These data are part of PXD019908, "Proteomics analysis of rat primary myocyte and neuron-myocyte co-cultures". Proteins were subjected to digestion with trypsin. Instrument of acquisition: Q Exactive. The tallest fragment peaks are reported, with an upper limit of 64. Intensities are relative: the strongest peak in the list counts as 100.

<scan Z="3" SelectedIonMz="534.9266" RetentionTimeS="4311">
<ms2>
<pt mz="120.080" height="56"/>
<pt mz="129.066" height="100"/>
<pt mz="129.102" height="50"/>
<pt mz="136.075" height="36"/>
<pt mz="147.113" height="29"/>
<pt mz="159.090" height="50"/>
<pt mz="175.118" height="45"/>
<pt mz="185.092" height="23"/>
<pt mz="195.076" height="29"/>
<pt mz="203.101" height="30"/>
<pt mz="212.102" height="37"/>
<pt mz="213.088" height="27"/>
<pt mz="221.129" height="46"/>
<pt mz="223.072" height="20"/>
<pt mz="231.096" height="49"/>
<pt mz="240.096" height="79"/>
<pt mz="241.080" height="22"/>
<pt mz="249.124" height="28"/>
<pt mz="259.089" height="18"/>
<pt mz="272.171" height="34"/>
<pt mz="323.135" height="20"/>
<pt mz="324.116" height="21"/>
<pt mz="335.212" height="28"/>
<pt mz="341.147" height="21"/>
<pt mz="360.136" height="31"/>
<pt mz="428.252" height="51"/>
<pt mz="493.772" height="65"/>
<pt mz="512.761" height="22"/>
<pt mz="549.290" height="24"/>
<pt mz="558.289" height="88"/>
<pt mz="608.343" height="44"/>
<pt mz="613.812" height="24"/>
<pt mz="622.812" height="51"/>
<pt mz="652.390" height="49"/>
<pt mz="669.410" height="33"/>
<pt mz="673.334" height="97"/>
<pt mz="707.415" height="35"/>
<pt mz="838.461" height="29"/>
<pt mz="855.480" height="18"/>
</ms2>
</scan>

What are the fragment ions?
| m/z | ion |
|---|---|
| 175.12 | y1 +R |
| 272.17 | y2 +P |
| 669.41 | y6 |
| 335.21 | y6++ |
| 855.48 | y7 +W |
| 428.25 | y7++ |
| 493.77 | y8++ +M |
| 558.29 | y9++ +E |
| 622.81 | y10++ +E |
| 673.33 | y11++ +T |
| 652.39 | y6-NH3 |
| 838.46 | y7-NH3 |
| 549.29 | y9-H2O++ |
| 613.81 | y10-H2O++ |
| 240.10 | b2-H2O |
| 241.08 | b2-NH3 |
| 341.15 | b3-H2O |
| 129.07 | internal GA |
| 203.10 | internal TE-CO |
| 213.09 | internal TE-H2O |
| 231.10 | internal TE |
| 259.09 | internal EE |
| 360.14 | internal TEE |
| 159.09 | imm W |

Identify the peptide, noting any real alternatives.
EQTEEMWGALRPR
Certainty: 0.99